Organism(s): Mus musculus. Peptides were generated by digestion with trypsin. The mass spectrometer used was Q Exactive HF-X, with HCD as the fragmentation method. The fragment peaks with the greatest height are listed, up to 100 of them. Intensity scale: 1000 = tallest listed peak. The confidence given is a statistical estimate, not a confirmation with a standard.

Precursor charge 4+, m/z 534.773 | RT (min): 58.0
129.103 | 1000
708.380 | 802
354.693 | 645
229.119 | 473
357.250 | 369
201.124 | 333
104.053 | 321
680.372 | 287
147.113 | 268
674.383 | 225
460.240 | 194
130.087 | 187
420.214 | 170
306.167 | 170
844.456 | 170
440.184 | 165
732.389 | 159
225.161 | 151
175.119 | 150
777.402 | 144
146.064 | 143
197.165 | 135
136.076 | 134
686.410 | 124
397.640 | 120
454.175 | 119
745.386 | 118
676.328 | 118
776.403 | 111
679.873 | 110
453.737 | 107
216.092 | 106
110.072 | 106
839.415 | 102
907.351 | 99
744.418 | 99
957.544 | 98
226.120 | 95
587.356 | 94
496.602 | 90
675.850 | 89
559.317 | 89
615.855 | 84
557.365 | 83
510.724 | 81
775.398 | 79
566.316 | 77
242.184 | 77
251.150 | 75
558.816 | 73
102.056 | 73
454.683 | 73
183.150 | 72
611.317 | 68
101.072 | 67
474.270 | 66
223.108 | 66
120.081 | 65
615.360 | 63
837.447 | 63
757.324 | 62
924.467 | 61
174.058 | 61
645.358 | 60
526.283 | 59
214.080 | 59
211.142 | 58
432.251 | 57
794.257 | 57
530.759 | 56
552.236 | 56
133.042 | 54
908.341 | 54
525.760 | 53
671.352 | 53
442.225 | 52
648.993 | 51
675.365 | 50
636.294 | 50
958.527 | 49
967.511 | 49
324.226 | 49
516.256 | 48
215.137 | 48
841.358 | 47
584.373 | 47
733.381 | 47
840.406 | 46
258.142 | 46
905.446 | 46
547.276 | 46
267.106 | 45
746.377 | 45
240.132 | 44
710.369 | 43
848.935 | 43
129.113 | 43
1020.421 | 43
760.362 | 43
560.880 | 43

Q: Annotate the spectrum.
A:
129.103 y1-H2O
357.250 y3
104.053 immonium M
147.113 y1
130.087 y1-NH3
146.064 a1
686.410 y6
397.640 b6(2+)
110.072 immonium H
907.351 b7
559.317 y10(2+) isotope
557.365 y5
510.724 b8(2+)
558.816 y10(2+)
102.056 immonium E
615.360 y11(2+)
174.058 b1
552.236 b9-H2O(2+)
133.042 immonium C(cam)

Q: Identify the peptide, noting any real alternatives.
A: [Acetyl]-MEHHC[Carbamidomethyl]GLITSNKETVPLK, firm

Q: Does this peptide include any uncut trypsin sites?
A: The chain stayed uncut after K12, which makes 1.

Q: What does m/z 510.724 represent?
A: The signal at m/z 510.724 corresponds to b8(2+), namely the first 8 residues (MEHHCGLI), charge 2+.

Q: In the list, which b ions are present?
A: b1, b6, b7 and b8.

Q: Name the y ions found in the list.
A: y1, y3, y5, y6, y10 and y11.